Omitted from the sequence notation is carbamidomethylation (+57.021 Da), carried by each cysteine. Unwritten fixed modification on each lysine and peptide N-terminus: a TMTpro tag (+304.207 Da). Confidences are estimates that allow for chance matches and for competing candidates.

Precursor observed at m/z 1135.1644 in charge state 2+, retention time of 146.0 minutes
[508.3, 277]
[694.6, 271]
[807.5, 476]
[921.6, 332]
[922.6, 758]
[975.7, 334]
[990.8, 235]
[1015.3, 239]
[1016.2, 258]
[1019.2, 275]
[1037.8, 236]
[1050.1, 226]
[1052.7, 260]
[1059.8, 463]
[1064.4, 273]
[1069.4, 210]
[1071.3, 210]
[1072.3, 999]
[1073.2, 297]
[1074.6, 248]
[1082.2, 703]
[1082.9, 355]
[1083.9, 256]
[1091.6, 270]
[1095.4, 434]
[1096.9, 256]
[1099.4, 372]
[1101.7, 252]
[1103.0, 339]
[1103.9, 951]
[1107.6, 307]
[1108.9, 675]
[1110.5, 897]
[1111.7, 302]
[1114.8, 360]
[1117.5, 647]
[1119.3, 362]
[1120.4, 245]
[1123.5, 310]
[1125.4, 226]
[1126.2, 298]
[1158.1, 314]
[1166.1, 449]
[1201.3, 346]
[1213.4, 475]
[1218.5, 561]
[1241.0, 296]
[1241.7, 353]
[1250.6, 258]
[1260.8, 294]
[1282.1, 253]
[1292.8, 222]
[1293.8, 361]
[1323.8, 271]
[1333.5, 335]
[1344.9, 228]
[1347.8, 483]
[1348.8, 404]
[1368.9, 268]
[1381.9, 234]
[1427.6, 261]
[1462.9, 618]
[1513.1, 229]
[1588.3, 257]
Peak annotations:
mz,ion
508.3,y2
1347.8,y11
1462.9,y12
922.6,b5
807.5,y5 or b4
1126.2,prec-H2O²⁺
1348.8,y11 isotope
Top candidate: LFEIDPTSGVVSLVGK
Assignment confidence: good, 90%
Also possible: none
PTMs: only the fixed ones
Molecular formula: C92[13C]14H175N19[15N]4O30
Mass error: -3.7 ppm
Explained intensity: 14%
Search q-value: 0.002
Protein match: Protocadherin-7 (PCDH7, O60245)
Position in protein: 791-806
Organism: Homo sapiens
Precursor neutral mass: 2268.314 Da
Residues the ladder does not order: L1-I4, P6-V14, G15-K16

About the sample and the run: Sample from Homo sapiens. The enzyme used for digestion was trypsin. Instrument: Orbitrap Fusion, CID. MS2 resolution: low (0.5 m/z tolerance).